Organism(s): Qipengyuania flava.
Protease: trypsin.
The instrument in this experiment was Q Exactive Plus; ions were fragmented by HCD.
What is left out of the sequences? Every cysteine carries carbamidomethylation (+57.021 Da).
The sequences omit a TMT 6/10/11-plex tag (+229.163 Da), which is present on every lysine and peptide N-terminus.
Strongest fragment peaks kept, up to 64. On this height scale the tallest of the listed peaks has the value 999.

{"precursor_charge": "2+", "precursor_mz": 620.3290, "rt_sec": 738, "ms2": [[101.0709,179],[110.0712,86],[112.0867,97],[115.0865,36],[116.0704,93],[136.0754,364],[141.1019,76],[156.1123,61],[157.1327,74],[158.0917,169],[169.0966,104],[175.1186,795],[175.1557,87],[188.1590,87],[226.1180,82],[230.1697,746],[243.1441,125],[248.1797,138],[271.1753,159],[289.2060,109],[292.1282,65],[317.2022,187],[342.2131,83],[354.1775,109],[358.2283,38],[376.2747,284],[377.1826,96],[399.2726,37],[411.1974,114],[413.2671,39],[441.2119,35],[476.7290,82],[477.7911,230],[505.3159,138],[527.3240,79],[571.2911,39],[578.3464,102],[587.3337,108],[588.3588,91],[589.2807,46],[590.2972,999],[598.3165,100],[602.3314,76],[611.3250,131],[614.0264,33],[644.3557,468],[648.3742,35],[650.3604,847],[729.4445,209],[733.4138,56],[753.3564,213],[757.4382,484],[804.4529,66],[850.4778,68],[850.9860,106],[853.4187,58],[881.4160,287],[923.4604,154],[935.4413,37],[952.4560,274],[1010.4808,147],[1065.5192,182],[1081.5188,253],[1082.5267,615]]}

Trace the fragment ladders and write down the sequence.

The precursor at m/z 620.3290 with charge 2+ has a neutral mass of 1238.643 Da.

y series, C-terminal end first, starting from the mass of water plus a proton (19.018):
y1 175.1186: +156.1008 = R
y(n) 650.3604: +475.2418 = a gap (residues unknown)
y(n) 923.4604: +273.1000 = possibly C(+57.02) + L/I, or S + W
The gap from the last y ion to the whole peptide (MH+) is 316.19, which corresponds to S with the terminal +229.16

From a start of one proton (1.007), the b ions read from the N-terminal end:
b1 317.2022: +316.1949 = S with the terminal +229.16
b(n) 590.2972: +273.0950 = possibly C(+57.02) + L/I, or S + W
b(n) 753.3564: +163.0592 = Y
b(n) 881.4160: +128.0596 = Q
b(n) 952.4560: +71.0400 = A
Subtract the last b ion from the whole peptide (MH+, less water): 269.18 = possibly L/I + R

Given the precursor mass, the b ion at 952.4560 and the y ion at 175.1186 break bonds that are 113.08 apart: L/I

From these steps alone: S(273.0950 Da)YQALR. Mass does not tell L from I, so L stands for either.

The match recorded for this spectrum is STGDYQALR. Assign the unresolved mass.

TGD accounts for the 273.0950 gap (calc. 273.096).
Whole peptide: calculated 1238.646 Da, measured 1238.643.

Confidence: very high
Peak annotations:
- y1, 175.1186
- y5, 650.3604
- y8, 923.4604
- b1, 317.2022
- b4, 590.2972
- b5, 753.3564
- b6, 881.4160
- b7, 952.4560
- y1-17, 158.0917
- y2-17, 271.1753
- y3-17, 342.2131
- a1, 289.2060
- a6, 853.4187
- prec-18^2, 611.3250
- YQ internal, 292.1282
- imm. Q, 101.0709
- imm. R-17, 112.0867
- imm. Y, 136.0754
- tag ion, 230.1697